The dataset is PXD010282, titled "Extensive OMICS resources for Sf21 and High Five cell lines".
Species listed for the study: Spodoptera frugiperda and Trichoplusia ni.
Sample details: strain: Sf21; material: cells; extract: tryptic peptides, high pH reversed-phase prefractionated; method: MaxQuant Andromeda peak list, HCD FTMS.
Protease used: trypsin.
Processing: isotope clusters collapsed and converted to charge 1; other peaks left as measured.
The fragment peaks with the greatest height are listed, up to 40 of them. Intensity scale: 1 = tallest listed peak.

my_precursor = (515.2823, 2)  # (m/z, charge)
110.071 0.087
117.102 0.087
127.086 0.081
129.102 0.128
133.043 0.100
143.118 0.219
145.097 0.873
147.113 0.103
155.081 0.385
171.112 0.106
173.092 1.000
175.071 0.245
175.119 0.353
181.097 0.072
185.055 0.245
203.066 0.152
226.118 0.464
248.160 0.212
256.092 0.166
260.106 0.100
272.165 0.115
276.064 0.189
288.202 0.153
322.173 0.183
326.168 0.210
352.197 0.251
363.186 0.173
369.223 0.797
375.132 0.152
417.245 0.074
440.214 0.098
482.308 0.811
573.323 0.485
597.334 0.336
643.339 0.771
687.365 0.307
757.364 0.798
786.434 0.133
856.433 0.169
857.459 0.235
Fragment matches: 173.092 is b2, 145.097 is a2, 573.323 is y5, 226.118 is b3-H2O, 155.081 is b2-H2O, 687.365 is y6, 248.160 is y2, 326.168 is int. PID, 363.186 is y3, 786.434 is y7, 129.102 is y1-H2O, 147.113 is y1, 440.214 is b5-NH3
Best hit: ATAVNPIDTK (0.99)
Calculated mass: 1028.5502 Da | Share of listed intensity explained: 39% | Bonds covered: 7 of 9 | Neutral mass: 1028.550 Da | Order taken from the database: A1-T2, P6-I7